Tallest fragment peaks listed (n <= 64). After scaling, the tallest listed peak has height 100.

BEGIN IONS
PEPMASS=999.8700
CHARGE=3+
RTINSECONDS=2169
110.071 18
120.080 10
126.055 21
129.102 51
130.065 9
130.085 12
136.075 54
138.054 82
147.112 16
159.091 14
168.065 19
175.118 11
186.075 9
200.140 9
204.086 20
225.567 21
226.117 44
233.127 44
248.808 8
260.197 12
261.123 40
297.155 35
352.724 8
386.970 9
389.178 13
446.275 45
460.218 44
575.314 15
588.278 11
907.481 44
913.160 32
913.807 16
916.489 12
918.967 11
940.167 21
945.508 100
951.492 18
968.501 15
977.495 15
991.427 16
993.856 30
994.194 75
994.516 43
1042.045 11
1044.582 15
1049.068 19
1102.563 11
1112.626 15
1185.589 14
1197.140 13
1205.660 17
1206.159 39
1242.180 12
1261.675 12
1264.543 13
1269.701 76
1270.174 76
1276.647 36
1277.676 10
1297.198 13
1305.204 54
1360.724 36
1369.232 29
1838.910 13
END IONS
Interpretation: YPQAGAGEKPREQVLETVKNNIEWLK
Confidence in the match: 0.90
Chemical formula: C134H213N37O41; Calculated mass: 2996.5720 Da; Mass error: +5.4 ppm; Share of listed intensity explained: 64%; Bond coverage: 12 of 25; Source protein: Glutamyl aminopeptidase (ENPEP, Q07075); Organism: Homo sapiens; Neutral mass: 2996.588 Da
Matched peaks:
945.508 → y25+++
1269.701 → y22++
994.194 → precursor-NH3+++
136.075 → immonium Y
1305.204 → y23++
129.102 → y1-H2O+
446.275 → y3+
233.127 → a2+
460.218 → b4+
226.117 → internal PQ
261.123 → b2+
1206.159 → y20++ iso1
1276.647 → b23++
1360.724 → y24-NH3++
297.155 → internal PQA
913.160 → y24+++
993.856 → precursor-H2O+++
1369.232 → y24++
1205.660 → y20++
147.112 → y1+
977.495 → b18++
1112.626 → y18++
968.501 → b18-H2O++
1044.582 → y8+
575.314 → y4+
159.091 → immonium W
389.178 → b3+
1197.140 → y20-NH3++
916.489 → y7+
130.085 → y1-NH3+
260.197 → y2+
918.967 → b17-H2O++
588.278 → b6+

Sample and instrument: Species: Homo sapiens. Conditions of this sample: material: urine; clinical group: healthy; extract: protein fraction (ultrafiltration retentate, digested); fraction: fraction 7-9; method: LC-MS/MS, Q Exactive. Which fragmentation method? HCD.